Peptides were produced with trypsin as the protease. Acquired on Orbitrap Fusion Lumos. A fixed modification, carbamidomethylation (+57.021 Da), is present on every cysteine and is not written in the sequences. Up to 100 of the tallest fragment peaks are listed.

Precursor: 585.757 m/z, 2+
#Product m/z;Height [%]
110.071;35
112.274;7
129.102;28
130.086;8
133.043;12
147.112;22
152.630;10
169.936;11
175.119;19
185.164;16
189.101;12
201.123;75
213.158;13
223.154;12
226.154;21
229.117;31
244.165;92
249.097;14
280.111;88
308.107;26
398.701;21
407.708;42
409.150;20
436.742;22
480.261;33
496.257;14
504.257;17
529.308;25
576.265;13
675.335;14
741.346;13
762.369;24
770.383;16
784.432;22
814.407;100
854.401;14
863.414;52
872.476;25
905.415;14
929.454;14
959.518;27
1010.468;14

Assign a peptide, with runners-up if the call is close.
CFTSGTTGDPK
How sure: secure, 99%

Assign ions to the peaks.
129.102 [y_1-H2O], 130.086 [y_1-NH3], 133.043 [a_1], 147.112 [y_1], 226.154 [y_2-H2O], 244.165 [y_2], 280.111 [a_2], 308.107 [b_2], 409.150 [b_3], 675.335 [y_7], 762.369 [y_8], 863.414 [y_9], 1010.468 [y_10]

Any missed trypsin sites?
No, none.

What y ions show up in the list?
y1, y2, y7, y8, y9 and y10.

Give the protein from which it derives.
Long-chain-fatty-acid--CoA ligase 5 (ACSL5, Q9ULC5), residues 259 to 269.